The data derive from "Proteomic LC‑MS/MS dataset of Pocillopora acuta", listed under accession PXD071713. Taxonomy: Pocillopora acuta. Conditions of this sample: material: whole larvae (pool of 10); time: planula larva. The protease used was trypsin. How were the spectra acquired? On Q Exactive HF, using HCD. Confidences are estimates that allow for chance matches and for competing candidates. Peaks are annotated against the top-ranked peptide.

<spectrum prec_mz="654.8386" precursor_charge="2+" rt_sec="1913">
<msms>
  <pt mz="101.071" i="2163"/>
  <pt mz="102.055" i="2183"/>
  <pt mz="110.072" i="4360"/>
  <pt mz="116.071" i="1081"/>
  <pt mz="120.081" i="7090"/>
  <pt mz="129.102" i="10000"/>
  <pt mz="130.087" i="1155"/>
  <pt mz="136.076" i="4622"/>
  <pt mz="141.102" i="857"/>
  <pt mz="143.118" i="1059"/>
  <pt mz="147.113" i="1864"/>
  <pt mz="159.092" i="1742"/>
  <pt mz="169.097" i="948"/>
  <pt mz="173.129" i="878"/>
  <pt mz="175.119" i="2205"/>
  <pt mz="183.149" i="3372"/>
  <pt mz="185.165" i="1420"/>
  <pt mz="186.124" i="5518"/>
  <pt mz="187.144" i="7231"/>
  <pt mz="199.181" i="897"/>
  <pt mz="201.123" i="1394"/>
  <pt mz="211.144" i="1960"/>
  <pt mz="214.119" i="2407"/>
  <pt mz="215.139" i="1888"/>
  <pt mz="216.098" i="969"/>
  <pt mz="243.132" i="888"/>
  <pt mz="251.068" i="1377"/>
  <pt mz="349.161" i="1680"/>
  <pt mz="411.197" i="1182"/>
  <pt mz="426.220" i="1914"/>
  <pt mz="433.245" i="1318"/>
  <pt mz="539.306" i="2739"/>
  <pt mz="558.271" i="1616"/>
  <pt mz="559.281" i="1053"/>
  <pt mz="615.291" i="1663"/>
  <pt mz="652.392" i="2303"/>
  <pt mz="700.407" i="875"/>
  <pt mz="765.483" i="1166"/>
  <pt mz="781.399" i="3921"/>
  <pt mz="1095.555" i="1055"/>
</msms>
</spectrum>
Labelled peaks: y4 = 433.245, y7 = 781.399, y10 = 1095.555, b2 = 214.119, b4-H2O = 411.197, a2 = 186.124, internal-PNH = 349.161, immonium H = 110.072, immonium F = 120.081
Peptide call: NVNTVPNHPLGF [90%]
PTMs: none
Elemental formula: C59H89N17O17
Precursor error: +0.3 ppm
Source protein: Very long-chain specific acyl-CoA dehydrogenase, mitochondrial (pdam_00000914, A0A3M6T6K4)
Precursor neutral mass: 1307.663 Da
Order not fixed by the main ion series: N1-V2, N3-V5, P6-H8, P9-F12